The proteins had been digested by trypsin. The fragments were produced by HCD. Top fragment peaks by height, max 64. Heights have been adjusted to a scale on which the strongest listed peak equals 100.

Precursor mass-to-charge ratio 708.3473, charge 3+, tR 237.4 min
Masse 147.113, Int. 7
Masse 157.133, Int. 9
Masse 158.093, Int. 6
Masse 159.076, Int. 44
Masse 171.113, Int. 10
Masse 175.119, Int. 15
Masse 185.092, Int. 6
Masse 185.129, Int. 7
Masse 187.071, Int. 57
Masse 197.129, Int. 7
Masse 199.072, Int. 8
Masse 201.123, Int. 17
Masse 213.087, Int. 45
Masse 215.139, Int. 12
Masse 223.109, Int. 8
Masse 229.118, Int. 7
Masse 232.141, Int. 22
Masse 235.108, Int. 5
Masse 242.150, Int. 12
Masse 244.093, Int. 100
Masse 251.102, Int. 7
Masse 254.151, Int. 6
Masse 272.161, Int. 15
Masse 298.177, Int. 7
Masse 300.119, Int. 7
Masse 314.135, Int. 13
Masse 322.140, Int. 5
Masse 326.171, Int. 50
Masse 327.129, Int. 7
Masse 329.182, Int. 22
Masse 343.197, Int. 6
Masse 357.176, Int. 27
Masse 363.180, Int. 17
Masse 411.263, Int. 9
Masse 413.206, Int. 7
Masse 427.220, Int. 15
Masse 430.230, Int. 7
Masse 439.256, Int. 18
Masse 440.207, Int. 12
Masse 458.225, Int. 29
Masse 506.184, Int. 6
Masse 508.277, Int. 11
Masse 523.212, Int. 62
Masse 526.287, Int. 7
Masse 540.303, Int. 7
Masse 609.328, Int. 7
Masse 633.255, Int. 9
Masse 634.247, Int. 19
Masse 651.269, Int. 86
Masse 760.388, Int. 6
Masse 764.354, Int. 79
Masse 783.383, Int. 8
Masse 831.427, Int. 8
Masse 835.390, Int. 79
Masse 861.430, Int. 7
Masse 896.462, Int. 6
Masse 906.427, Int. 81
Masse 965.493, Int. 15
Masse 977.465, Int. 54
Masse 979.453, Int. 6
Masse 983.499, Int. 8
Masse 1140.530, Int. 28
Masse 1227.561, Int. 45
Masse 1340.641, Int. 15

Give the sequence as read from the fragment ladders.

Precursor neutral mass is 2122.020 Da (m/z 708.3473, charge state 3+).

Here is the y series, read from the C-terminus and starting from water plus a proton (19.018):
y1 175.119: +156.101 = R
y2 232.141: +57.022 = G
y3 363.180: +131.039 = M
y4 523.212: +160.032 = C(+57.02)
y5 651.269: +128.057 = Q
y6 764.354: +113.085 = L/I
y7 835.390: +71.036 = A
y8 906.427: +71.037 = A
y9 977.465: +71.038 = A
y10 1140.530: +163.065 = Y
y11 1227.561: +87.031 = S
y12 1340.641: +113.080 = L/I
What is left from the last y ion to MH+: 782.39 = an unread stretch

b series, read from the N-terminus, starting from a proton (1.007):
b? 187.071: +186.064 = a gap (could be W, or A + D, or E + G, in either order)
b? 244.093: +57.022 = G
b? 357.176: +113.083 = L/I
b? 458.225: +101.049 = T
b? 783.383: +325.158 = an unread stretch
b? 983.499: +200.116 = a gap (could be L/I + S, or T + V, in either order)

That gives {186.064}GLT{325.158}LSYAAALQC[Carbamidomethyl]MGR; these steps do not settle the rest. Read L as L or I.

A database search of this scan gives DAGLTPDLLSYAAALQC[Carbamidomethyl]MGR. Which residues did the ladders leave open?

186.064 Da is DA, whose residues add up to 186.064.
325.158 Da is PDL, whose residues add up to 325.164.
The peptide's calculated mass is 2122.019 Da.

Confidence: 0.99
Peak labels: 157.133 = AL-CO internal, 158.093 = y1-NH3, 159.076 = a2, 171.113 = GL internal, 175.119 = y1, 185.092 = PD-CO internal, 185.129 = AL internal, 187.071 = b2, 197.129 = LT-H2O internal, 201.123 = LS internal, 213.087 = PD internal, 215.139 = LT internal, 223.109 = SY-CO internal, 229.118 = DL internal, 232.141 = y2, 235.108 = YA internal, 242.150 = LQ internal, 244.093 = b3, 251.102 = SY internal, 254.151 = GLT-H2O internal, 272.161 = GLT internal, 314.135 = TPD internal, 322.140 = SYA internal, 326.171 = PDL internal, 329.182 = a4, 343.197 = AGLT internal, 357.176 = b4, 363.180 = y3, 427.220 = LTPD internal, 430.230 = a5, 439.256 = PDLL internal, 458.225 = b5, 506.184 = y4-NH3, 523.212 = y4, 526.287 = PDLLS internal, 634.247 = y5-NH3, 651.269 = y5, 764.354 = y6, 783.383 = b8, 835.390 = y7, 906.427 = y8, 965.493 = b10-H2O, 977.465 = y9, 983.499 = b10, 1140.530 = y10, 1227.561 = y11, 1340.641 = y12